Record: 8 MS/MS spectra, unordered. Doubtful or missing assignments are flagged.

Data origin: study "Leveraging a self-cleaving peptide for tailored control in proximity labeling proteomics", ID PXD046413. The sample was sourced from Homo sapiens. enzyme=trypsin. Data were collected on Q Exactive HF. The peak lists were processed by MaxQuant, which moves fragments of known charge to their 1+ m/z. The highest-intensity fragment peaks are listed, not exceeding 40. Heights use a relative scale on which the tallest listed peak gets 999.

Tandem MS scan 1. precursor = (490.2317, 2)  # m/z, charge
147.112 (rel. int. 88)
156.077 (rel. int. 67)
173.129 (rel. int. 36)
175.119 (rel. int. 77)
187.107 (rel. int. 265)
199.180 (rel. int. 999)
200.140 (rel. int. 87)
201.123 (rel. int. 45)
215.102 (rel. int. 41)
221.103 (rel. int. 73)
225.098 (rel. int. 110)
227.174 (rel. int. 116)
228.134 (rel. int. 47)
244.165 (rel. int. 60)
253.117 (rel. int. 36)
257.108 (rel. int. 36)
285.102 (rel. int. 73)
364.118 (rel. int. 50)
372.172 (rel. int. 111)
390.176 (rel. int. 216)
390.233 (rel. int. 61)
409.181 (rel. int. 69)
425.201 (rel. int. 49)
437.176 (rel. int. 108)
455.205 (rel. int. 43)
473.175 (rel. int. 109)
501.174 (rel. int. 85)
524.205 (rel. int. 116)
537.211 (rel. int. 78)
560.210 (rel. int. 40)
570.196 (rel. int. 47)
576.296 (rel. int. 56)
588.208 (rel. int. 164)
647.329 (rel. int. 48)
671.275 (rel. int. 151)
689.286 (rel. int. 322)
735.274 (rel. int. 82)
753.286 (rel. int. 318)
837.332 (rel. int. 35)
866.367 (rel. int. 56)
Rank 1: LISEM(ox)HSF
Confidence in the match: near certain, 99%
PTMs: oxidation on M5
Order not fixed by the main ion series: S3-E4, S7-F8
Ions assigned:
147.112 (rel. int. 88) ?
156.077 (rel. int. 67) ?
173.129 (rel. int. 36) internal-IS-CO
175.119 (rel. int. 77) ?
187.107 (rel. int. 265) ?
199.180 (rel. int. 999) a2
200.140 (rel. int. 87) ?
201.123 (rel. int. 45) internal-IS
215.102 (rel. int. 41) ?
221.103 (rel. int. 73) ?
225.098 (rel. int. 110) internal-HS
227.174 (rel. int. 116) b2
228.134 (rel. int. 47) ?
244.165 (rel. int. 60) ?
253.117 (rel. int. 36) y2
257.108 (rel. int. 36) internal-M(ox)H-CO
285.102 (rel. int. 73) internal-M(ox)H
364.118 (rel. int. 50) internal-SEM(ox)
372.172 (rel. int. 111) ?
390.176 (rel. int. 216) y3
390.233 (rel. int. 61) ?
409.181 (rel. int. 69) ?
425.201 (rel. int. 49) ?
437.176 (rel. int. 108) ?
455.205 (rel. int. 43) ?
473.175 (rel. int. 109) ?
501.174 (rel. int. 85) internal-SEM(ox)H
524.205 (rel. int. 116) ?
537.211 (rel. int. 78) y4
560.210 (rel. int. 40) ?
570.196 (rel. int. 47) ?
576.296 (rel. int. 56) ?
588.208 (rel. int. 164) ?
647.329 (rel. int. 48) ?
671.275 (rel. int. 151) ?
689.286 (rel. int. 322) y6-CH4SO
735.274 (rel. int. 82) y6-H2O
753.286 (rel. int. 318) y6
837.332 (rel. int. 35) ?
866.367 (rel. int. 56) y7

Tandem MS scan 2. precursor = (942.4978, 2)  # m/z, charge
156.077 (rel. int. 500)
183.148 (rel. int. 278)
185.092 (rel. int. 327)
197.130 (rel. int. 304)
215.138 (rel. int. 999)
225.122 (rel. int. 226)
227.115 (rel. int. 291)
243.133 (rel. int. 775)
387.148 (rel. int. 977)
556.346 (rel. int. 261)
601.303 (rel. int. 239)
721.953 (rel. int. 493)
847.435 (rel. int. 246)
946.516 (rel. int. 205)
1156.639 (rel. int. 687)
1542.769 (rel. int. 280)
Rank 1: ELVPSSDPIVFVVGAFAH
Confidence in the match: very likely, 90%
PTMs: none
Order not fixed by the main ion series: E1-L2, P4-D7, P8-I9, F11-V12, V13-F16
Ions assigned:
156.077 (rel. int. 500) y1
183.148 (rel. int. 278) ?
185.092 (rel. int. 327) internal-PS
197.130 (rel. int. 304) ?
215.138 (rel. int. 999) a2
225.122 (rel. int. 226) b2-H2O
227.115 (rel. int. 291) y2
243.133 (rel. int. 775) b2
387.148 (rel. int. 977) internal-PSSD
556.346 (rel. int. 261) internal-PIVFV
601.303 (rel. int. 239) y6
721.953 (rel. int. 493) ?
847.435 (rel. int. 246) y8
946.516 (rel. int. 205) y9
1156.639 (rel. int. 687) y11
1542.769 (rel. int. 280) y15

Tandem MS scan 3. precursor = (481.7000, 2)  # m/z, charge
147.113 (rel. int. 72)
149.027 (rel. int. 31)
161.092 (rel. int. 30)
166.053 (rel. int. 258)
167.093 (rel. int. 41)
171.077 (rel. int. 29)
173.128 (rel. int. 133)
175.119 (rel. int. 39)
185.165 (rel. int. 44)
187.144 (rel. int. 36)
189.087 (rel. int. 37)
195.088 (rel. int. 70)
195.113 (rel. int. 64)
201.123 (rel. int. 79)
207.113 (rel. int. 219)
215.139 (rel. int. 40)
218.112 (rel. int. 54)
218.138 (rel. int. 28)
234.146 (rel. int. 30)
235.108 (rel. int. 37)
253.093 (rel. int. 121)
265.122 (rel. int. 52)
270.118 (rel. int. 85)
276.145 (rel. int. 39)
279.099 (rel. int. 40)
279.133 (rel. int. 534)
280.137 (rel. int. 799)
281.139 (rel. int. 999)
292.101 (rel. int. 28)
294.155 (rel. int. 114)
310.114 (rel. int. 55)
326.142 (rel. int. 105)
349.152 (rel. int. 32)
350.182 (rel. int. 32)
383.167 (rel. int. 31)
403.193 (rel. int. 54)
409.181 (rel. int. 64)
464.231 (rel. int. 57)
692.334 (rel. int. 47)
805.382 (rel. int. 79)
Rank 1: AYGGAYDVM(ox)
Confidence in the match: likely, 70%
Ions assigned:
147.113 (rel. int. 72) ?
149.027 (rel. int. 31) ?
161.092 (rel. int. 30) ?
166.053 (rel. int. 258) y1
167.093 (rel. int. 41) ?
171.077 (rel. int. 29) ?
173.128 (rel. int. 133) ?
175.119 (rel. int. 39) ?
185.165 (rel. int. 44) ?
187.144 (rel. int. 36) ?
189.087 (rel. int. 37) ?
195.088 (rel. int. 70) ?
195.113 (rel. int. 64) ?
201.123 (rel. int. 79) y2-CH4SO
207.113 (rel. int. 219) a2
215.139 (rel. int. 40) ?
218.112 (rel. int. 54) ?
218.138 (rel. int. 28) ?
234.146 (rel. int. 30) ?
235.108 (rel. int. 37) b2
253.093 (rel. int. 121) ?
265.122 (rel. int. 52) y2
270.118 (rel. int. 85) ?
276.145 (rel. int. 39) ?
279.099 (rel. int. 40) ?
279.133 (rel. int. 534) ?
280.137 (rel. int. 799) ?
281.139 (rel. int. 999) ?
292.101 (rel. int. 28) ?
294.155 (rel. int. 114) ?
310.114 (rel. int. 55) ?
326.142 (rel. int. 105) ?
349.152 (rel. int. 32) b4
350.182 (rel. int. 32) ?
383.167 (rel. int. 31) ?
403.193 (rel. int. 54) ?
409.181 (rel. int. 64) ?
464.231 (rel. int. 57) ?
692.334 (rel. int. 47) ?
805.382 (rel. int. 79) ?

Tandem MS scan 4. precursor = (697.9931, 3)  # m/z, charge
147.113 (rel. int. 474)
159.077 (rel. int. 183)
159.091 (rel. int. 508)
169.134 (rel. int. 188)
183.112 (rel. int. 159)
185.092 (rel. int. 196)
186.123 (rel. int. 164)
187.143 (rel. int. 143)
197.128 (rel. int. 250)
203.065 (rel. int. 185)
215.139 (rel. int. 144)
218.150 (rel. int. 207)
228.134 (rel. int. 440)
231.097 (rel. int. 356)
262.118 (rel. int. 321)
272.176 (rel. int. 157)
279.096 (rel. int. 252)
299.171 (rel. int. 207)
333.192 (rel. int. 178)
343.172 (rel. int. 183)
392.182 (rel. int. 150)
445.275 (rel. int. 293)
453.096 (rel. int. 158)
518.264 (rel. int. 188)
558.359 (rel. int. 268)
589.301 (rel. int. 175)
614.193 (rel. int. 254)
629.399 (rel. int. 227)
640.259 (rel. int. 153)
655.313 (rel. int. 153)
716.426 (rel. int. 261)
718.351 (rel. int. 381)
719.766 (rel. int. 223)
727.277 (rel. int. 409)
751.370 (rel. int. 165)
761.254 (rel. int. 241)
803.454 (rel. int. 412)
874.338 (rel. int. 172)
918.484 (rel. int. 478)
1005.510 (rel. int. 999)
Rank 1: IC[+119.0041]DYLFNVSDSSALNLAK
Confidence in the match: toss-up, 40%
Ions assigned:
147.113 (rel. int. 474) y1
159.077 (rel. int. 183) internal-SA
159.091 (rel. int. 508) ?
169.134 (rel. int. 188) ?
183.112 (rel. int. 159) ?
185.092 (rel. int. 196) ?
186.123 (rel. int. 164) ?
187.143 (rel. int. 143) ?
197.128 (rel. int. 250) ?
203.065 (rel. int. 185) internal-SD
215.139 (rel. int. 144) ?
218.150 (rel. int. 207) y2
228.134 (rel. int. 440) internal-LN
231.097 (rel. int. 356) ?
262.118 (rel. int. 321) internal-FN
272.176 (rel. int. 157) ?
279.096 (rel. int. 252) internal-DY
299.171 (rel. int. 207) internal-ALN
333.192 (rel. int. 178) ?
343.172 (rel. int. 183) ?
392.182 (rel. int. 150) internal-DYL
445.275 (rel. int. 293) y4
453.096 (rel. int. 158) ?
518.264 (rel. int. 188) ?
558.359 (rel. int. 268) y5
589.301 (rel. int. 175) ?
614.193 (rel. int. 254) b4
629.399 (rel. int. 227) y6
640.259 (rel. int. 153) ?
655.313 (rel. int. 153) ?
716.426 (rel. int. 261) y7
718.351 (rel. int. 381) ?
719.766 (rel. int. 223) ?
727.277 (rel. int. 409) b5
751.370 (rel. int. 165) ?
761.254 (rel. int. 241) ?
803.454 (rel. int. 412) y8
874.338 (rel. int. 172) b6
918.484 (rel. int. 478) y9
1005.510 (rel. int. 999) y10

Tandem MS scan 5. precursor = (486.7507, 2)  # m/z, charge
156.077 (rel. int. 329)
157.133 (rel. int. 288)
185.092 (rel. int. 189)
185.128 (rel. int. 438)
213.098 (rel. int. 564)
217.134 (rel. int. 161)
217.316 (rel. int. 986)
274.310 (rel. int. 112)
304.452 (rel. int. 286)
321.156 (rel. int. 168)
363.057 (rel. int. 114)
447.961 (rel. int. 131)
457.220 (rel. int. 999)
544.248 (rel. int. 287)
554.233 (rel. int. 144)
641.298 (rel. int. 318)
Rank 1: LAFPSPFGH
Confidence in the match: near certain, 99%
PTMs: none
Order not fixed by the main ion series: L1-A2, P6-F7
Ions assigned:
156.077 (rel. int. 329) y1
157.133 (rel. int. 288) a2
185.092 (rel. int. 189) internal-PS
185.128 (rel. int. 438) b2
213.098 (rel. int. 564) y2
217.134 (rel. int. 161) ?
217.316 (rel. int. 986) ?
274.310 (rel. int. 112) ?
304.452 (rel. int. 286) ?
321.156 (rel. int. 168) y6 2+
363.057 (rel. int. 114) ?
447.961 (rel. int. 131) ?
457.220 (rel. int. 999) y4
544.248 (rel. int. 287) y5
554.233 (rel. int. 144) ?
641.298 (rel. int. 318) y6

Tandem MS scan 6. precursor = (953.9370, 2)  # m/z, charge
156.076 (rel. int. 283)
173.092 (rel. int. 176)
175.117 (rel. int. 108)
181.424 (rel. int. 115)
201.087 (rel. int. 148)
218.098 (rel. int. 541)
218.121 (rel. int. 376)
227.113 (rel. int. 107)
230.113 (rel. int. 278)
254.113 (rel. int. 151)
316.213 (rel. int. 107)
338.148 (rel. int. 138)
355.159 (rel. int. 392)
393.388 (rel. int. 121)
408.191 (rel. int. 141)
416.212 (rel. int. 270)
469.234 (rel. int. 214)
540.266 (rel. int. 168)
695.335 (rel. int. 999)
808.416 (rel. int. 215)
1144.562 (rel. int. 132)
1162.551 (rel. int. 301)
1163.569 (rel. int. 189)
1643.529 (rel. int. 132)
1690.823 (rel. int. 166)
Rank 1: EAATQEDPEQLPELEAH
Confidence in the match: very likely, 90%
PTMs: none
Order not fixed by the main ion series: E1-A2, A3-Q10, P12-E13, L14-E15
Ions assigned:
156.076 (rel. int. 283) y1
173.092 (rel. int. 176) a2
175.117 (rel. int. 108) ?
181.424 (rel. int. 115) ?
201.087 (rel. int. 148) b2
218.098 (rel. int. 541) ?
218.121 (rel. int. 376) ?
227.113 (rel. int. 107) y2
230.113 (rel. int. 278) internal-TQ
254.113 (rel. int. 151) b3-H2O
316.213 (rel. int. 107) ?
338.148 (rel. int. 138) y3-H2O
355.159 (rel. int. 392) b4-H2O
393.388 (rel. int. 121) ?
408.191 (rel. int. 141) ?
416.212 (rel. int. 270) ?
469.234 (rel. int. 214) y4
540.266 (rel. int. 168) internal-PELEA
695.335 (rel. int. 999) y6
808.416 (rel. int. 215) y7
1144.562 (rel. int. 132) y10-H2O
1162.551 (rel. int. 301) ?
1163.569 (rel. int. 189) ?
1643.529 (rel. int. 132) ?
1690.823 (rel. int. 166) ?

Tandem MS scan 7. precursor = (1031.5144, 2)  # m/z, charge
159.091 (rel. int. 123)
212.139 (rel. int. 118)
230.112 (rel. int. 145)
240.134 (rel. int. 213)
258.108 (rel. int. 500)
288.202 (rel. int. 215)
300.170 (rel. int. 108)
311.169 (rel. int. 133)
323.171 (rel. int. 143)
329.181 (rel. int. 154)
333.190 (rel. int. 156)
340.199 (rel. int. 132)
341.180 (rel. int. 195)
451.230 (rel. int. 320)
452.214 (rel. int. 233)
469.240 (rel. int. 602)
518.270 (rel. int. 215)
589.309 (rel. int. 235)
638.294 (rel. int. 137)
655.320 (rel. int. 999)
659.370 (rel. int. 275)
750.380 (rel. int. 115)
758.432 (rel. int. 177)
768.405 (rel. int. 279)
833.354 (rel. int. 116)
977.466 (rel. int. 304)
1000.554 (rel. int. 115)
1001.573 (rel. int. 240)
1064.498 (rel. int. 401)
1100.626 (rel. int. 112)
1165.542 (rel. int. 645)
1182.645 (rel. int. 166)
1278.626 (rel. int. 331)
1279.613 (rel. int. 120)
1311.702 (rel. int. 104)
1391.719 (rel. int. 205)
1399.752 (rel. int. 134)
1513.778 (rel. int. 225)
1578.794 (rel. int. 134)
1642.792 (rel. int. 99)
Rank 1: ADAVQDSEM(ox)VELVELEIR
Confidence in the match: toss-up, 55%
Ions assigned:
159.091 (rel. int. 123) ?
212.139 (rel. int. 118) ?
230.112 (rel. int. 145) a3
240.134 (rel. int. 213) ?
258.108 (rel. int. 500) b3
288.202 (rel. int. 215) y2
300.170 (rel. int. 108) ?
311.169 (rel. int. 133) ?
323.171 (rel. int. 143) ?
329.181 (rel. int. 154) ?
333.190 (rel. int. 156) ?
340.199 (rel. int. 132) ?
341.180 (rel. int. 195) ?
451.230 (rel. int. 320) ?
452.214 (rel. int. 233) ?
469.240 (rel. int. 602) ?
518.270 (rel. int. 215) ?
589.309 (rel. int. 235) ?
638.294 (rel. int. 137) ?
655.320 (rel. int. 999) ?
659.370 (rel. int. 275) y5
750.380 (rel. int. 115) ?
758.432 (rel. int. 177) y6
768.405 (rel. int. 279) ?
833.354 (rel. int. 116) ?
977.466 (rel. int. 304) ?
1000.554 (rel. int. 115) y8
1001.573 (rel. int. 240) ?
1064.498 (rel. int. 401) ?
1100.626 (rel. int. 112) ?
1165.542 (rel. int. 645) ?
1182.645 (rel. int. 166) ?
1278.626 (rel. int. 331) ?
1279.613 (rel. int. 120) ?
1311.702 (rel. int. 104) ?
1391.719 (rel. int. 205) ?
1399.752 (rel. int. 134) ?
1513.778 (rel. int. 225) y13-CH4SO
1578.794 (rel. int. 134) ?
1642.792 (rel. int. 99) ?

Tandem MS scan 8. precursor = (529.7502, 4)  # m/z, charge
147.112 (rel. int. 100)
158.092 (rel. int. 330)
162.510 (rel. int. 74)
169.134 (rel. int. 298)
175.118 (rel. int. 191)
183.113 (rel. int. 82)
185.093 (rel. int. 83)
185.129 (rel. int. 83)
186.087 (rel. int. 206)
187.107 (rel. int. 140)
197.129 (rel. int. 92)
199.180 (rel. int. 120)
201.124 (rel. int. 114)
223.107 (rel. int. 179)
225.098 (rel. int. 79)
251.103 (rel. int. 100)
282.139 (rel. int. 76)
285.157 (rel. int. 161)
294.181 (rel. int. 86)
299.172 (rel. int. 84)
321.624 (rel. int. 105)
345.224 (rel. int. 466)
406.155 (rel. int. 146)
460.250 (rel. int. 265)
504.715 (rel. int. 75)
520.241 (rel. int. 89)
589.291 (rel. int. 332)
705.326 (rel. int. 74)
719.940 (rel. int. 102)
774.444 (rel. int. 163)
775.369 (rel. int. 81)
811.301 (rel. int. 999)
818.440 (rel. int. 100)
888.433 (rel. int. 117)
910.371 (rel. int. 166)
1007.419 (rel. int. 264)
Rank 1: NALVSHLDGTTPVC[+119.0041]EDIGR
Confidence in the match: toss-up, 40%
Ions assigned:
147.112 (rel. int. 100) ?
158.092 (rel. int. 330) a2
162.510 (rel. int. 74) ?
169.134 (rel. int. 298) internal-PV-CO
175.118 (rel. int. 191) y1
183.113 (rel. int. 82) ?
185.093 (rel. int. 83) ?
185.129 (rel. int. 83) internal-AL
186.087 (rel. int. 206) b2
187.107 (rel. int. 140) internal-VS
197.129 (rel. int. 92) internal-PV
199.180 (rel. int. 120) ?
201.124 (rel. int. 114) ?
223.107 (rel. int. 179) ?
225.098 (rel. int. 79) internal-SH
251.103 (rel. int. 100) ?
282.139 (rel. int. 76) ?
285.157 (rel. int. 161) ?
294.181 (rel. int. 86) ?
299.172 (rel. int. 84) b3
321.624 (rel. int. 105) ?
345.224 (rel. int. 466) y3
406.155 (rel. int. 146) y6 2+
460.250 (rel. int. 265) y4
504.715 (rel. int. 75) ?
520.241 (rel. int. 89) ?
589.291 (rel. int. 332) y5
705.326 (rel. int. 74) ?
719.940 (rel. int. 102) ?
774.444 (rel. int. 163) ?
775.369 (rel. int. 81) ?
811.301 (rel. int. 999) y6
818.440 (rel. int. 100) ?
888.433 (rel. int. 117) ?
910.371 (rel. int. 166) y7
1007.419 (rel. int. 264) y8